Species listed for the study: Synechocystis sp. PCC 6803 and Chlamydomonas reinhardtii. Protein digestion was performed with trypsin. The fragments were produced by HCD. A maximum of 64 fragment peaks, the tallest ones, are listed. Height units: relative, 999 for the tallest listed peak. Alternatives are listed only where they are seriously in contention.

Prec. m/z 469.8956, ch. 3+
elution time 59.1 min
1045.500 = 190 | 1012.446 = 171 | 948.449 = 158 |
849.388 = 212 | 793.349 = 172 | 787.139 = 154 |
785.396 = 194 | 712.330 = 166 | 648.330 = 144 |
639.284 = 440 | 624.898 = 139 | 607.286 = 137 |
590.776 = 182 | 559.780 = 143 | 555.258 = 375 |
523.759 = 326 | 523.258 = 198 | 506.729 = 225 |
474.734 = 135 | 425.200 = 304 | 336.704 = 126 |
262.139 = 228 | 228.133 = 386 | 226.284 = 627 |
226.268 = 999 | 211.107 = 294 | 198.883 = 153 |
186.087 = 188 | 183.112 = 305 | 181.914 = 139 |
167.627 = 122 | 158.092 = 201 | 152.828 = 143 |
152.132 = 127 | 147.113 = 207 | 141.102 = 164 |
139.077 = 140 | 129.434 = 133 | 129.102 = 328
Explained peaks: y1-H2O at 129.102 | y1 at 147.113 | b2-NH3 at 211.107 | b2 at 228.133 | y2 at 262.139 | y6++ at 425.200 | y7-CH4SO++ at 474.734 | y7++ at 506.729 | y8-CH4SO++ at 523.258 | y8++ at 555.258 | y9++ at 590.776 | y10-NH3++ at 639.284 | y5-CH4SO at 648.330 | y5 at 712.330 | y6-CH4SO at 785.396 | y6 at 849.388 | y7-CH4SO at 948.449 | y7 at 1012.446 | y8-CH4SO at 1045.500
Matches: {"LNAPYHW[Trp->Kynurenin]M[Oxidation]LDK": 0.85}
PTMs: oxidation to kynurenine on W7 and oxidation on M8; Elemental formula: C64H94N16O18S; Calculated mass: 1406.6653 Da; Bond coverage: 7 of 10; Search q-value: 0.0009; Protein match: 40S ribosomal protein S4 (CHLRE_06g308250v5, A8IMP6); Residues: 12-22; Protein's organism: Chlamydomonas reinhardtii; Measured neutral mass: 1406.665 Da; Stretches of unproven order: L1-N2, W7-L9